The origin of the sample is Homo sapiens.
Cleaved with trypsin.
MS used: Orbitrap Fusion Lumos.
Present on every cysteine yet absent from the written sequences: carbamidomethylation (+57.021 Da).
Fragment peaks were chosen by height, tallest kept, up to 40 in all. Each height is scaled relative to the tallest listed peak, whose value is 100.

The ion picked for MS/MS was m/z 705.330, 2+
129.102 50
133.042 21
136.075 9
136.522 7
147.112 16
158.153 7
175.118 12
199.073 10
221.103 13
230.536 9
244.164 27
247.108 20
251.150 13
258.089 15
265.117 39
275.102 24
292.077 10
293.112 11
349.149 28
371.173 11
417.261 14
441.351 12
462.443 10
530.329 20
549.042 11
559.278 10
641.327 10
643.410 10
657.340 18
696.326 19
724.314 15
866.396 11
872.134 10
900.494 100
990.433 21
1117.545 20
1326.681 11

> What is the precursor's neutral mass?
1408.645 Da, which is the difference m/z − 1.00728 multiplied by 2.

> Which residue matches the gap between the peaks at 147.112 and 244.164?
The gap amounts to 97.052; the matching residue is proline (P) at residue mass 97.053.

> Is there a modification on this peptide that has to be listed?
No reportable modification.

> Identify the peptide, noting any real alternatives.
EYGCPCITGKPK
Conf.: very high, 99%

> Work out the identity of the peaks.
147.112 → y1
244.164 → y2
530.329 → y5
643.410 → y6
900.494 → y8
1117.545 → y10
559.278 → y10++
293.112 → b2
129.102 → y1-H2O
275.102 → b2-H2O
265.117 → a2
696.326 → parent-H2O++
258.089 → internal CP
371.173 → internal PCI
657.340 → internal PCITGK
133.042 → immonium C(cam)
136.075 → immonium Y

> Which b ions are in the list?
b2.

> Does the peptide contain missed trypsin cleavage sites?
Missed cleavages: none.

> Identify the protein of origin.
Elongation factor G, mitochondrial (GFM1, Q96RP9), residues 511 to 522.

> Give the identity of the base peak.
The peak at m/z 900.494 belongs to y8, i.e. the last 8 residues (PCITGKPK), charge 1+.